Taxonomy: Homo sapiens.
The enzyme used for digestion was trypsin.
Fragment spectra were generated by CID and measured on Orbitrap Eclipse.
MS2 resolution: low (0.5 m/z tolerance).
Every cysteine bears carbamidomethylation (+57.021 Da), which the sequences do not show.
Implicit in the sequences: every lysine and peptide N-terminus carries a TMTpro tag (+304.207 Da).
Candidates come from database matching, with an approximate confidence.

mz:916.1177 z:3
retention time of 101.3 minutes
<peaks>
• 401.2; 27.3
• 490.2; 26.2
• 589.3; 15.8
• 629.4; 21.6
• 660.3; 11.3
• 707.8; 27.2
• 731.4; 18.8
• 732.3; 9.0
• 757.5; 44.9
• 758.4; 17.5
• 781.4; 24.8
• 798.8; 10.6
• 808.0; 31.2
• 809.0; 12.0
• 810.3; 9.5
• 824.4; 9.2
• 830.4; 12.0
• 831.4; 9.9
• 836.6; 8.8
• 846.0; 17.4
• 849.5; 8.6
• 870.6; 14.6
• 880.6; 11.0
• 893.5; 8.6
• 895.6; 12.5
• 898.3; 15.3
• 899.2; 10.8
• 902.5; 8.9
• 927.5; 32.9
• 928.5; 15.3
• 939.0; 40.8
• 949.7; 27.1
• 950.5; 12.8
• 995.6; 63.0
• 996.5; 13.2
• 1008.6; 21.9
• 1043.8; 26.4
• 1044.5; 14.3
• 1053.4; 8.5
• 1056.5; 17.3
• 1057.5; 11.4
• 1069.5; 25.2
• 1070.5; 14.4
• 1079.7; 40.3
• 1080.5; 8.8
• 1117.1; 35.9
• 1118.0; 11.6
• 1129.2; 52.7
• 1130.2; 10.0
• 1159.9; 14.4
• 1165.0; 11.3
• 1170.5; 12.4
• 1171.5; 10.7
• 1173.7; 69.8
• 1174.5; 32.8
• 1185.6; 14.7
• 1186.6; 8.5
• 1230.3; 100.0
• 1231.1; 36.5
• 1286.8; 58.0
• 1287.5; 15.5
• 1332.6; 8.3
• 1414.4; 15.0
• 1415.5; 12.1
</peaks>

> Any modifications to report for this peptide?
Nope.

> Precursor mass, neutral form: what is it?
In daltons, 2745.331, from (m/z − 1.00728) × 3.

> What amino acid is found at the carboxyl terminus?
Arginine [R].

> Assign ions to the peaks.
* 1230.3 = b19(2+)
* 1173.7 = b18(2+)
* 995.6 = b15(2+)
* 1286.8 = b20(2+)
* 757.5 = y6
* 939.0 = b14(2+)
* 1117.1 = b17(2+)
* 927.5 = y8
* 401.2 = y3
* 707.8 = b10(2+)
* 1069.5 = b7
* 781.4 = b11(2+)
* 629.4 = y5
* 731.4 = y12(2+)
* 758.4 = y6 isotope
* 846.0 = b12(2+)
* 1056.5 = y9
* 928.5 = y8 isotope
* 1185.6 = y10
* 870.6 = y7
* 1070.5 = b7 isotope
* 1170.5 = b8
* 1057.5 = y9 isotope
* 1171.5 = b8 isotope
* 810.3 = b5
* 1186.6 = y10 isotope
* 1332.6 = y11

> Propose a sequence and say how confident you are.
YNGGNCVTDEFEEGIQDIILR
Confidence in the match: 99%

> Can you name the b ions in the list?
b5, b7, b8, b10, b11, b12, b14, b15, b17, b18, b19 and b20.

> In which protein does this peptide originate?
BAG family molecular chaperone regulator 5 (BAG5, Q9UL15), residues 113 to 133.

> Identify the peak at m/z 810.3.
m/z 810.3, ion b5, the first 5 residues (YNGGN), charge 1+.